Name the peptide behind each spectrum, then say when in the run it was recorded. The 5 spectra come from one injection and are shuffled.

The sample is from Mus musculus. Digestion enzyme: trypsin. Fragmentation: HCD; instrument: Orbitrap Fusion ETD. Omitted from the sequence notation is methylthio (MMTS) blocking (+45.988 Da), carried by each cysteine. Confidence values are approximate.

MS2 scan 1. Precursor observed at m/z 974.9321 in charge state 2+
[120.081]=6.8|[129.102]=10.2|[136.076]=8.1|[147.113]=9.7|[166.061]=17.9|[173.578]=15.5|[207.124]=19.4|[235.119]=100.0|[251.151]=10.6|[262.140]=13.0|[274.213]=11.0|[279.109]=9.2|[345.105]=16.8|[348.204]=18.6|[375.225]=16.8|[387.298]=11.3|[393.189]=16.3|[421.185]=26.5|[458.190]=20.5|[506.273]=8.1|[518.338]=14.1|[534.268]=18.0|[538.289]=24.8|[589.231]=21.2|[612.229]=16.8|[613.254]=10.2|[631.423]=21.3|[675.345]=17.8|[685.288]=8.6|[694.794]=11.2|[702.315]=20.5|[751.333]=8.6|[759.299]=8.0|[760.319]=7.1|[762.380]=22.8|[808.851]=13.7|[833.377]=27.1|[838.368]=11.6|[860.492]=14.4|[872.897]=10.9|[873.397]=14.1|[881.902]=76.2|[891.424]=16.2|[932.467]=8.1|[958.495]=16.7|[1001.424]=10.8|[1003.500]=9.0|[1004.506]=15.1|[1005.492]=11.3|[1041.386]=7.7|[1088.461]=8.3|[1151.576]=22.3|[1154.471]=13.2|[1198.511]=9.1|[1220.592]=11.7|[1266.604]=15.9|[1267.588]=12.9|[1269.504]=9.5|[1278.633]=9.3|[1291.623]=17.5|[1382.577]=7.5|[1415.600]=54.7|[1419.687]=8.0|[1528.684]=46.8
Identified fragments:
y1 +K: 147.113
y2 +D: 262.140
y3 +L: 375.225
y4 +Y: 538.289
y5 +H: 675.345
y6 +S: 762.380
y7 +E: 891.424
y8 +L: 1004.506
y9 +F: 1151.576
y10 +D: 1266.604
y11 +C: 1415.600
y12 +L: 1528.684
y13²⁺ +H: 833.377
y14²⁺ +P: 881.902
b4: 421.185
b5 +L: 534.268
y1-H2O: 129.102
y14-H2O²⁺: 872.897
a4: 393.189
a5: 506.273
PH-CO internal: 207.124
PH internal: 235.119
HL internal: 251.151
PHL internal: 348.204
PHLCD internal: 612.229
PHLCDF internal: 759.299
Imm-F: 120.081
Imm-Y: 136.076
y14-H2O²⁺ isotope: 873.397
Peptide call: ADPHLCDFLESHYLDK
Chance of being right: 99%
Retention time: 74.3 min

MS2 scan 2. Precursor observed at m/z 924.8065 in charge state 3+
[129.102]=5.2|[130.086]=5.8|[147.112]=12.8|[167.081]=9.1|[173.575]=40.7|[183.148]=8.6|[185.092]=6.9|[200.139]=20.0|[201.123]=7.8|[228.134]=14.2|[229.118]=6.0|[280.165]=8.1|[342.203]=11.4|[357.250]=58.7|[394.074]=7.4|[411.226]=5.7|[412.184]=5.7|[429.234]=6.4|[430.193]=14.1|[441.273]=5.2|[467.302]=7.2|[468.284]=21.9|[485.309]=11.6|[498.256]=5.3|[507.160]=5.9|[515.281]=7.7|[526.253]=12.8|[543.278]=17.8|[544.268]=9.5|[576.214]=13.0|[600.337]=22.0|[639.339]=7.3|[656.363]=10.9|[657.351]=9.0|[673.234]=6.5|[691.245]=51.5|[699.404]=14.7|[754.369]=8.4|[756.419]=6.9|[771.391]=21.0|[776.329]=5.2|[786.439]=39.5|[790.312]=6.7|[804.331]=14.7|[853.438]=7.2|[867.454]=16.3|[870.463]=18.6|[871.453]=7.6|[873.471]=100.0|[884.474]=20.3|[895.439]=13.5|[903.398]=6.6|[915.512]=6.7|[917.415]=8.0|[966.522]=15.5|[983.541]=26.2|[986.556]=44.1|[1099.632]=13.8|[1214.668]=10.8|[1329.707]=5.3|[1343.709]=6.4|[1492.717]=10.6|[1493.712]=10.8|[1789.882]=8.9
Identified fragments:
y1 +K: 147.112
y3 +PL: 357.250
y4 +Q: 485.309
y5 +D: 600.337
y6 +V: 699.404
y7 +S: 786.439
y8 +S: 873.471
y9 +L: 986.556
y10 +L: 1099.632
y11 +D: 1214.668
y12 +E: 1343.709
y13 +C: 1492.717
y16 +PSL: 1789.882
y16²⁺: 895.439
b2 +NL: 228.134
b4 +SD: 430.193
b5 +L: 543.278
b6 +I: 656.363
b7 +D: 771.391
b8 +L: 884.474
b9 +V: 983.541
y1-H2O: 129.102
y1-NH3: 130.086
y4-H2O: 467.302
y4-NH3: 468.284
b4-H2O: 412.184
b5-NH3: 526.253
b6-NH3: 639.339
b7-NH3: 754.369
b8-NH3: 867.454
b9-NH3: 966.522
a2: 200.139
a5: 515.281
PS-H2O internal: 167.081
PS internal: 185.092
LS internal: 201.123
DL internal: 229.118
DLI internal: 342.203
CED internal: 394.074
LSDL internal: 429.234
IDLV internal: 441.273
LCED internal: 507.160
PSLCE internal: 576.214
PSLCED internal: 691.245
y13 isotope: 1493.712
Peptide call: NLSDLIDLVPSLCEDLLSSVDQPLK
Chance of being right: 99%
Retention time: 132.3 min

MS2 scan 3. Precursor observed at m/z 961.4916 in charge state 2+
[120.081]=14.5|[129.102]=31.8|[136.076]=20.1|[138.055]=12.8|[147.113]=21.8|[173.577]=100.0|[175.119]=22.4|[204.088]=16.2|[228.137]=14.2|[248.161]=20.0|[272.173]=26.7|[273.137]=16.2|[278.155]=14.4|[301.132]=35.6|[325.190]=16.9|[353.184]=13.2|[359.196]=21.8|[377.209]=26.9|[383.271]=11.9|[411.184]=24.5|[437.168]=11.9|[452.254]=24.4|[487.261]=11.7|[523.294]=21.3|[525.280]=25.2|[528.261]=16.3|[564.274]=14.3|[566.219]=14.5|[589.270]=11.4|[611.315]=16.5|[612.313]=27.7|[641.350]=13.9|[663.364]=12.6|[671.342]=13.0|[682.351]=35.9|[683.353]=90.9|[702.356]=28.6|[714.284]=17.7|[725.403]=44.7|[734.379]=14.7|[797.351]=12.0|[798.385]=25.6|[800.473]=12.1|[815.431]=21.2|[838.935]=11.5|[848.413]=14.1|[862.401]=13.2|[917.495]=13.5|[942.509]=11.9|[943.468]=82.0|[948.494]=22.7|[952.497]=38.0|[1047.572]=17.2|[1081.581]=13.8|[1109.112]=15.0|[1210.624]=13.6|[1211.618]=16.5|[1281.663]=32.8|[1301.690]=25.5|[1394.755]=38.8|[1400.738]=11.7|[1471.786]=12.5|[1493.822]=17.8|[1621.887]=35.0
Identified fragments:
y1 +R: 175.119
y6: 725.403
y9 +ENI: 1081.581
y10 +E: 1210.624
y11 +A: 1281.663
y12 +L: 1394.755
y13 +V: 1493.822
y14 +Q: 1621.887
b2 +HY: 301.132
b4 +QV: 528.261
b5 +L: 641.350
y5-NH3: 611.315
b3-H2O: 411.184
a2: 273.137
prec-H2O²⁺: 952.497
NIP internal: 325.190
Imm-Y: 136.076
y10 isotope: 1211.618
Peptide call: HYQVLAEENIPENPLR
Chance of being right: 99%
Retention time: 56.5 min

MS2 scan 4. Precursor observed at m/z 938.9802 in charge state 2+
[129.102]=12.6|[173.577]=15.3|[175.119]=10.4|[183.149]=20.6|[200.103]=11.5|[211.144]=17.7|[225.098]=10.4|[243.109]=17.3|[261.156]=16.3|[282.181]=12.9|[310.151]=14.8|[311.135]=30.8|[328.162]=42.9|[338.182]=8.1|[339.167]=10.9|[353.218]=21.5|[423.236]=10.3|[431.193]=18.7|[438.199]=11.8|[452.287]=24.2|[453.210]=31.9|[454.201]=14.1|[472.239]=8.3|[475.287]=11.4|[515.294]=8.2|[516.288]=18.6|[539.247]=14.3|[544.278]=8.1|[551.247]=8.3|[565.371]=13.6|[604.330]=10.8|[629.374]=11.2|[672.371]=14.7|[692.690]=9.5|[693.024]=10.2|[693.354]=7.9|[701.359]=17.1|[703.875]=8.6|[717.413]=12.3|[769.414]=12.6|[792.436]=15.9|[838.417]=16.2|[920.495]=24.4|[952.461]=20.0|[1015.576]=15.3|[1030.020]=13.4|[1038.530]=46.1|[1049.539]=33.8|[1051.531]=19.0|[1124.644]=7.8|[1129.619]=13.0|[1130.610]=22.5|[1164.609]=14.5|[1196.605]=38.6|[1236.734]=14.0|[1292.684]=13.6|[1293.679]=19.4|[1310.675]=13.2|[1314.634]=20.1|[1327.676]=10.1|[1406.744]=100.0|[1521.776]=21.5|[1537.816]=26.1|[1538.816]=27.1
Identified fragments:
y1 +R: 175.119
y4 +NNL: 516.288
y5 +I: 629.374
y6 +Y: 792.436
y7 +Q: 920.495
y8 +E: 1049.539
y9 +F: 1196.605
y11 +PL: 1406.744
y11²⁺: 703.875
y12 +D: 1521.776
b2 +QN: 243.109
b2-H2O: 225.098
b3-H2O: 338.182
b3-NH3: 339.167
b4-H2O: 453.210
b5-NH3: 551.247
Peptide call: QNLDPLFEQYINNLR
Chance of being right: 99%
Retention time: 85.4 min

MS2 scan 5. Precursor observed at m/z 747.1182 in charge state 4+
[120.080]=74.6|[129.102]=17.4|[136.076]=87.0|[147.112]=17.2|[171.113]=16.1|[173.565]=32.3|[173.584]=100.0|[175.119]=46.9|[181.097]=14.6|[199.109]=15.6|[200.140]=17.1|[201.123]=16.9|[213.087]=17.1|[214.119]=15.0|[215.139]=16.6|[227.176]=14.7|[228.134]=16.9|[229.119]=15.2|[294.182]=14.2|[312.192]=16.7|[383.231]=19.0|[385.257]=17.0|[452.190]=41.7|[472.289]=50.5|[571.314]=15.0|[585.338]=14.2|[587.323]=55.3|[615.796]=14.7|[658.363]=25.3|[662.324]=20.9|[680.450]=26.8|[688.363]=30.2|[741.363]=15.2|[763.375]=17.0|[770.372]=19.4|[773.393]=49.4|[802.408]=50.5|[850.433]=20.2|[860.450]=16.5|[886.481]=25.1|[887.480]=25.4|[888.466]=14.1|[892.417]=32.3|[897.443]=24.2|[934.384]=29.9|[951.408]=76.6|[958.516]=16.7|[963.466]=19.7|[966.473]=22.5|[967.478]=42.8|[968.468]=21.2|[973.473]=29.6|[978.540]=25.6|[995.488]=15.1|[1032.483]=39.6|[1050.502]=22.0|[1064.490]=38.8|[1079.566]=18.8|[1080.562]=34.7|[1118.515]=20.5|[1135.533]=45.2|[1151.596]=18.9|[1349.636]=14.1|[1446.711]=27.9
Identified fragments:
y1 +R: 175.119
y3 +PL: 385.257
y4 +S: 472.289
y5 +D: 587.323
y6 +T: 688.363
y7 +N: 802.408
y8 +C: 951.408
y9 +L: 1064.490
y10 +A: 1135.533
y12 +TI: 1349.636
y13 +P: 1446.711
y17²⁺: 968.468
b4: 452.190
b6 +PL: 662.324
b7 +T: 763.375
b8 +E: 892.417
b9 +A: 963.466
b10 +S: 1050.502
b14²⁺: 770.372
y4-NH3²⁺: 228.134
y8-NH3: 934.384
y10-NH3: 1118.515
y11-H2O²⁺: 615.796
b10-H2O: 1032.483
PT-CO internal: 171.113
PT-H2O internal: 181.097
PT internal: 199.109
VN internal: 214.119
LT internal: 215.139
PLT-H2O internal: 294.182
PLT internal: 312.192
PTIA internal: 383.231
Imm-Y: 136.076
Peptide call: ADHQPLTEASYVNLPTIALCNTDSPLR
Chance of being right: 99%
Retention time: 84.4 min